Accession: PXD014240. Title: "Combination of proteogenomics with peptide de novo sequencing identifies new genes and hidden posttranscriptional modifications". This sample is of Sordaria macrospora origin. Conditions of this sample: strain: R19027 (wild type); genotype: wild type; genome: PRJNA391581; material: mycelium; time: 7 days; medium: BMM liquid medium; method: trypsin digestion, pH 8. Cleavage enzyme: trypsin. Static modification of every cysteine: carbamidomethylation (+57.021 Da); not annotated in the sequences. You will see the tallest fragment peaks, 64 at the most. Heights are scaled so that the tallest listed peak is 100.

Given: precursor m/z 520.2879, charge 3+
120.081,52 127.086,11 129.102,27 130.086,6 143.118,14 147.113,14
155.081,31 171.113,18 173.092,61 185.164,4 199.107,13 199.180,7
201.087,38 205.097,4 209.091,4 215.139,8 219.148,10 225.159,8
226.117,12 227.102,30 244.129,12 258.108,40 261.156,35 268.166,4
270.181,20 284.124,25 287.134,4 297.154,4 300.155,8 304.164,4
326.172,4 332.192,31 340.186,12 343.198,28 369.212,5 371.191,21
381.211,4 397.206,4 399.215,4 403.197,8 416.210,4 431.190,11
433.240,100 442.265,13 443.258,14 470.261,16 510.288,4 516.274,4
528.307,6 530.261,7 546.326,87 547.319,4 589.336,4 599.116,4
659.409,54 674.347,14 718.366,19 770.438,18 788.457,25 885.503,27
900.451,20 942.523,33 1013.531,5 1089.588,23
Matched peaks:
* 147.113 = y1
* 261.156 = y2
* 332.192 = y3
* 433.240 = y4
* 546.326 = y5
* 659.409 = y6
* 788.457 = y7
* 885.503 = y8
* 443.258 = y8(2+)
* 942.523 = y9
* 1089.588 = y10
* 201.087 = b2
* 258.108 = b3
* 371.191 = b4
* 470.261 = b5
* 674.347 = b7
* 900.451 = b9
* 1013.531 = b10
* 129.102 = y1-H2O
* 130.086 = y1-NH3
* 244.129 = y2-NH3
* 416.210 = y4-NH3
* 528.307 = y5-H2O
* 770.438 = y7-H2O
* 173.092 = a2
* 343.198 = a4
* 442.265 = a5
* 127.086 = int. GP-CO
* 143.118 = int. GL-CO
* 155.081 = int. GP
* 171.113 = int. GL
* 199.107 = int. PE-CO
* 205.097 = int. FG
* 209.091 = int. PE-H2O
* 215.139 = int. IT
* 227.102 = int. PE
* 270.181 = int. GLV
* 284.124 = int. GPE
* 287.134 = int. TAN
* 300.155 = int. EGL
* 304.164 = int. VFG
* 340.186 = int. PEI
* 397.206 = int. GPEI
* 431.190 = int. FGPE
* 120.081 = imm(F)
Best hit: AEGLVFGPEIITANK [0.99]
Chemical formula: C71H115N17O22; Calculated mass: 1557.8403 Da; Mass error: +1.0 ppm; Intensity explained: 90%; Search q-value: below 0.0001; Protein: Extracellular serine-rich protein (SMACR_07157, A0A8S8ZQM1); Residues: 33-47; Organism: Sordaria macrospora; Order taken from the database: A1-E2